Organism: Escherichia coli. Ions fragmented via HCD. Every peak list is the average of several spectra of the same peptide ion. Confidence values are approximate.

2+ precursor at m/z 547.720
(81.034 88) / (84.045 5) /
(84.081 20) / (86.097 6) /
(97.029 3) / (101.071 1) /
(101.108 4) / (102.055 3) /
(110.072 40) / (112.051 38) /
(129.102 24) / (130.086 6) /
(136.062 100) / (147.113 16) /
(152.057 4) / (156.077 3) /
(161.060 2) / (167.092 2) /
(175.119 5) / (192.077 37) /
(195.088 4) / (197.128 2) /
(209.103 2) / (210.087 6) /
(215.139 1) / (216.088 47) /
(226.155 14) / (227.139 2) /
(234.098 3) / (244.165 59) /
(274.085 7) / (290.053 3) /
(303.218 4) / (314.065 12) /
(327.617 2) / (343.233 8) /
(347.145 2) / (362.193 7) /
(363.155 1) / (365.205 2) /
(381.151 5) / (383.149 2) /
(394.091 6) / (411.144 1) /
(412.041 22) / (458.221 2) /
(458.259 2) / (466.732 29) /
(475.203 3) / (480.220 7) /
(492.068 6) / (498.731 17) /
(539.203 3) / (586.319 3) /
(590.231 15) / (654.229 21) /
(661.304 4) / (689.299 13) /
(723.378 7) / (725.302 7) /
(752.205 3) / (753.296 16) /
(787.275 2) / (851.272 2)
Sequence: S(ph)GM(ox)HQDVPK (99%)
Elemental formula: C41H68N13O18PS | Share of listed intensity explained: 38% | Protein match: Peptidyl-prolyl cis-trans isomerase B (ppiB, P23869) | Residues: 144-152 | Taxon: Escherichia coli | Order not shown by the fragments: S1-M3
Fragment ions: [(84.05, "Q-NH3 immonium"), (84.08, "K-NH3 immonium"), (101.07, "Q immonium"), (101.11, "K immonium"), (110.07, "H immonium"), (129.10, "y1-H2O"), (130.09, "y1-NH3"), (147.11, "y1"), (226.16, "y2-H2O"), (227.14, "y2-NH3"), (244.17, "y2"), (274.09, "b3-H3PO4"), (327.62, "b6-H3PO4++"), (343.23, "y3"), (362.19, "y6++"), (381.15, "HQD internal"), (411.14, "b4-H3PO4"), (458.26, "y4"), (480.22, "HQDV internal"), (498.73, "parent-H3PO4++"), (539.20, "parent-NH3++"), (586.32, "y5"), (654.23, "b6-H3PO4"), (723.38, "y6"), (752.21, "b6"), (753.30, "b7-H3PO4"), (787.28, "b7-CH4SO"), (851.27, "b7")]